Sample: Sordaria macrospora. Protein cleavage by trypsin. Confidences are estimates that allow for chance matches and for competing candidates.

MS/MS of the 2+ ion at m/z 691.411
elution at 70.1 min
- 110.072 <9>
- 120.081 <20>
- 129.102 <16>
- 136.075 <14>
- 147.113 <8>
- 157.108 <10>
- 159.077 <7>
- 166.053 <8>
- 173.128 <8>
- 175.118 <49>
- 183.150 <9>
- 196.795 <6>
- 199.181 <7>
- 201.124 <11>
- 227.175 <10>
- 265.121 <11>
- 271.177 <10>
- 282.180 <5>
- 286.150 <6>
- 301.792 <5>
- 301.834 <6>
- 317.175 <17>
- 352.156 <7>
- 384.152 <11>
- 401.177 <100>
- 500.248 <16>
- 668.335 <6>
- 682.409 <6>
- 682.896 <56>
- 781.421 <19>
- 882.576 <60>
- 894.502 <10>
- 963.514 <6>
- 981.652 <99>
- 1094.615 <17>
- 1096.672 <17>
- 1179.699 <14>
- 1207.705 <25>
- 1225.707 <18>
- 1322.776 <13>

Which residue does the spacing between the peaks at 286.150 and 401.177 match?
Measured gap 115.027 versus residue mass 115.027: a match to aspartate (D).

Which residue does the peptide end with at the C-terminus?
R = arginine.

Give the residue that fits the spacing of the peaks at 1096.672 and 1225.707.
Gap: 129.035 | Match: glutamate (E) | Residue mass: 129.043

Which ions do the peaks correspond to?
157.108 -> y1-H2O+, 173.128 -> int LS-CO, 175.118 -> y1+, 199.181 -> int IL-CO, 201.124 -> int LS, 227.175 -> int IL, 271.177 -> y2-NH3+, 282.180 -> int PAI, 286.150 -> b2+, 384.152 -> b3-NH3+, 401.177 -> b3+, 500.248 -> b4+, 668.335 -> b6+, 682.409 -> parent-H2O++, 682.896 -> parent-NH3++, 781.421 -> b7+, 882.576 -> y8+, 894.502 -> b8+, 963.514 -> b9-H2O+, 981.652 -> y9+, 1094.615 -> b10+, 1096.672 -> y10+, 1207.705 -> b11+, 1225.707 -> y11+

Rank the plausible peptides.
REDVPAILSLIR, probability 0.99